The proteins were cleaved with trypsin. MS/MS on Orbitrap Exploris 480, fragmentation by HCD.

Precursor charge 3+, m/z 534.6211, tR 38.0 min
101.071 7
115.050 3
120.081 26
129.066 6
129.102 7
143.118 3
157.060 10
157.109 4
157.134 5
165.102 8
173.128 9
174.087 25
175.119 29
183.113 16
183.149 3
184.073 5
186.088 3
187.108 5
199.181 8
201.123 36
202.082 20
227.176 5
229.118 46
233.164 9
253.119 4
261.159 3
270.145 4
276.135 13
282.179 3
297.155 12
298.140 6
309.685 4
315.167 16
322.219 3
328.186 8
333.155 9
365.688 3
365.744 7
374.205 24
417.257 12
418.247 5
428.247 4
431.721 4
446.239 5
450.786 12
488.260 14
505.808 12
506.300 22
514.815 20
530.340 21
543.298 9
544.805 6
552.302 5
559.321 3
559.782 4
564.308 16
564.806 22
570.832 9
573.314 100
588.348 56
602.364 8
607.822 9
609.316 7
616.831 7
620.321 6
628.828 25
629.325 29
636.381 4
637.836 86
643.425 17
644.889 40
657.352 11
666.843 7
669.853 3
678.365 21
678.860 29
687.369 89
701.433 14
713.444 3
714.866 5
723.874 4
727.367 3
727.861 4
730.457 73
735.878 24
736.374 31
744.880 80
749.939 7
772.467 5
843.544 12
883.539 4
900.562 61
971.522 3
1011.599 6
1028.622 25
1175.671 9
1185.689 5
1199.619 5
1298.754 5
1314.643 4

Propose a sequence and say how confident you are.
LDVEGILDEMRRR
Match confidence: 0.99

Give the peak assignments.
m/z 573.314: y9++
m/z 687.369: y11++
m/z 637.836: y10++
m/z 744.880: y12++
m/z 229.118: b2+
m/z 201.123: a2+
m/z 736.374: y12-NH3++
m/z 629.325: y10-NH3++
m/z 678.860: y11-NH3++
m/z 175.119: y1+
m/z 628.828: y10-H2O++
m/z 735.878: y12-H2O++
m/z 374.205: y5++
m/z 564.806: y9-NH3++
m/z 678.365: y11-H2O++
m/z 564.308: y9-H2O++
m/z 488.260: y7++
m/z 328.186: b3+
m/z 199.181: int(IL-CO)
m/z 609.316: b6-H2O+
m/z 544.805: y8++
m/z 227.176: int(IL)
m/z 431.721: y6++
m/z 157.109: y1-H2O+
m/z 309.685: y4++
m/z 365.688: y5-NH3++
Likely also present: NSLLFQGISLINRK [z=3] - b2+ 202.082, b3+ 315.167, y3+ 417.257, b4+ 428.247, y4+ 530.340, y5+ 643.425, y6+ 730.457, y7+ 843.544, y8+ 900.562, y9+ 1028.622